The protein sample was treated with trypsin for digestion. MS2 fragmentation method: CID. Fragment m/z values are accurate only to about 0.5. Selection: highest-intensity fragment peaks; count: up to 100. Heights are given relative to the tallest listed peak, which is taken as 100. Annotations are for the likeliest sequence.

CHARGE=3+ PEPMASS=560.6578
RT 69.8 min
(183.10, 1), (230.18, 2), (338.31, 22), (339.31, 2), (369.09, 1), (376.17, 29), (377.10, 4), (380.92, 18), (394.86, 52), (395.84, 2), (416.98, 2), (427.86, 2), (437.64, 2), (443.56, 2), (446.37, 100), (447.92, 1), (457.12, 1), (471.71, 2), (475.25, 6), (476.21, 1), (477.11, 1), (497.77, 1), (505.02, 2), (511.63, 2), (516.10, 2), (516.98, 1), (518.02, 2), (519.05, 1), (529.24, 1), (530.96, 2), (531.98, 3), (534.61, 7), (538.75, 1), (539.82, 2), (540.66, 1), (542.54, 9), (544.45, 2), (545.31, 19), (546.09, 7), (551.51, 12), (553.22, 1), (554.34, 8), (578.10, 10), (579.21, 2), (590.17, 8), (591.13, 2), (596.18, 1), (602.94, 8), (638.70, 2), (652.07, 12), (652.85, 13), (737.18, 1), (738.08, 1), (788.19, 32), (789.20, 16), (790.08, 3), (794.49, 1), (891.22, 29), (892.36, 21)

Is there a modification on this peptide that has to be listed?
Yes, it has a TMT 6/10/11-plex tag on the N-terminus, oxidation on M1, carbamidomethylation on C5 and a TMT 6/10/11-plex tag on K11.

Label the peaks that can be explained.
376.17 -> y1, 394.86 -> y6++, 531.98 -> y8++, 891.22 -> b5, 446.37 -> b5++, 590.17 -> a3, 652.85 -> b10++ or y10++, 892.36 -> b5 iso1

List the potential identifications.
[TMT6plex]-M[Oxidation]LQLC[Carbamidomethyl]GASVVK[TMT6plex]
Confidence: 90%

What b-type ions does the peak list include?
b5.

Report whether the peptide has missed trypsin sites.
Zero.